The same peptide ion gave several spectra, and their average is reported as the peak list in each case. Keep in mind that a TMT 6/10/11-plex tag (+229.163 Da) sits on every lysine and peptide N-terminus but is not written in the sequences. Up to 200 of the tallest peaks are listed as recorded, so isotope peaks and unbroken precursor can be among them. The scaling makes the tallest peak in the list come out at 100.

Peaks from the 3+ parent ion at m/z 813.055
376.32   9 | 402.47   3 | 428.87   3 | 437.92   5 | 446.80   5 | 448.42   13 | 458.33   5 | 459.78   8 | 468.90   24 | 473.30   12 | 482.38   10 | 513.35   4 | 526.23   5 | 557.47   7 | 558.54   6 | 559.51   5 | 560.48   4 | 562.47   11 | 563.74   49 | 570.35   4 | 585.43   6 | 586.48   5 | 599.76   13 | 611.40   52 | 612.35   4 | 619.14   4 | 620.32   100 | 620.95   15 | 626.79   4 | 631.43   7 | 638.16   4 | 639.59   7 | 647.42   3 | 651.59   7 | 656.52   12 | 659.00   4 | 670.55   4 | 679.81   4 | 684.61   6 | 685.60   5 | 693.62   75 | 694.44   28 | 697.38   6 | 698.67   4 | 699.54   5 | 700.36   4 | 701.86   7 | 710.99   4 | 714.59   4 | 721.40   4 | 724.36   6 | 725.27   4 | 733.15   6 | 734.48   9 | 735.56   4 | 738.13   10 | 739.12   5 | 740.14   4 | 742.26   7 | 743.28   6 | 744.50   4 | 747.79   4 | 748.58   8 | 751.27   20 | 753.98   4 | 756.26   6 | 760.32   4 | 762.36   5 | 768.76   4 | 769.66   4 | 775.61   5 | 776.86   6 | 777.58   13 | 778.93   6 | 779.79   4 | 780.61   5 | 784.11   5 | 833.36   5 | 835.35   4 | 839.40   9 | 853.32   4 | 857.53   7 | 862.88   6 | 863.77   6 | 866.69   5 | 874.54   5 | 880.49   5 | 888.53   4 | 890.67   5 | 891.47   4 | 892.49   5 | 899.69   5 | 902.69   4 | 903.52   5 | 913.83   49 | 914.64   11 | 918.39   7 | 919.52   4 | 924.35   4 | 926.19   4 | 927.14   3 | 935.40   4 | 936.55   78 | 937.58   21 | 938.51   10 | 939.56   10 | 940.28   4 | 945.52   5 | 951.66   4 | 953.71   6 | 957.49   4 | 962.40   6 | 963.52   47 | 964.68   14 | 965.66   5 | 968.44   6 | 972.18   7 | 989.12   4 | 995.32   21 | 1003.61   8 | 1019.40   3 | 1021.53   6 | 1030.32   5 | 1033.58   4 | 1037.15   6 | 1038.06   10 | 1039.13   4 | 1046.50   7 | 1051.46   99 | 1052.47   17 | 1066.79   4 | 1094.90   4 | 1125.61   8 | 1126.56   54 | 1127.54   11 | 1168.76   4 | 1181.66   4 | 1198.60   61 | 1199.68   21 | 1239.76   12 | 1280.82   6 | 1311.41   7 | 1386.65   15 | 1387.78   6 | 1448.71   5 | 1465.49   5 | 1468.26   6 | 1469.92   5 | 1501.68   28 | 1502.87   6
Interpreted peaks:
m/z 448.42: y4
m/z 611.40: y5 +Y
m/z 724.36: y6 +I
m/z 839.40: y7 +D
m/z 936.55: y8 +P
m/z 468.90: y8++
m/z 1051.46: y9 +D
m/z 1198.60: y10 +F
m/z 599.76: y10++
m/z 656.52: y11++ +L
m/z 738.13: y12++ +Y
m/z 562.47: b3 +FGQ
m/z 748.58: b5 +GE
m/z 892.49: b7 +GS
m/z 963.52: b8 +A
m/z 482.38: b8++
m/z 1126.56: b9 +Y
m/z 563.74: b9++
m/z 1239.76: b10 +L
m/z 620.32: b10++
m/z 1386.65: b11 +F
m/z 693.62: b11++
m/z 1501.68: b12 +D
m/z 751.27: b12++
m/z 913.83: b15++ +PDI
m/z 995.32: b16++ +Y
m/z 612.35: y5 13C
m/z 725.27: y6 13C
m/z 937.58: y8 13C
m/z 964.68: b8 13C
m/z 1052.47: y9 13C
m/z 1127.54: b9 13C
m/z 1199.68: y10 13C
m/z 1387.78: b11 13C
m/z 1502.87: b12 13C
Candidate: FGQGEGSAYLFDPDIYTDGR
How sure: secure, 99%
Not ruled out: nothing close
Chemical formula: C107[13C]4H158N25[15N]O36
Monoisotopic mass: 2436.1437 Da
Explained intensity: 60%
Residues the ladder does not order: F1-Q3, G4-E5, G6-S7, T17-R20

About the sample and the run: Species: Zea mays. Fragmentation was done with CID. Low-resolution MS/MS; allow 0.5 m/z on fragment masses.